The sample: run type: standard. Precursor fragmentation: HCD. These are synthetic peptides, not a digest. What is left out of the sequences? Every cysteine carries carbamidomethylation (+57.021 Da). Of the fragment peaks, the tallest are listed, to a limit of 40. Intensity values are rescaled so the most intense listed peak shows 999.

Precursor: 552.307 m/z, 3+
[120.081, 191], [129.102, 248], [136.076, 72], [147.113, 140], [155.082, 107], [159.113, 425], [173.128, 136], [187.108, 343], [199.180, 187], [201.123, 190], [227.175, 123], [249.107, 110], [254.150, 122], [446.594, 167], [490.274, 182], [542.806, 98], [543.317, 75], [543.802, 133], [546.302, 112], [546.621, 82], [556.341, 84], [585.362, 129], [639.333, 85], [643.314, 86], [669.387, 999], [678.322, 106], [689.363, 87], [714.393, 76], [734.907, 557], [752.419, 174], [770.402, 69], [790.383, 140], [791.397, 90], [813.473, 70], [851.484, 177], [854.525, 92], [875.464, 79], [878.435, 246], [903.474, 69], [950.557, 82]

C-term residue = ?
K (lysine).

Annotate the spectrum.
147.113,y1 +K
585.362,y5
813.473,y7 +VE
556.341,y10^2 +GKL
669.387,y12^2 +PE
446.594,y12^3
734.907,y13^2 +M
490.274,y13^3
187.108,b2 +SV
129.102,y1-18
159.113,a2
546.302,parent-18^3

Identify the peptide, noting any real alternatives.
SVMPEGKLVEPVLEK [99%]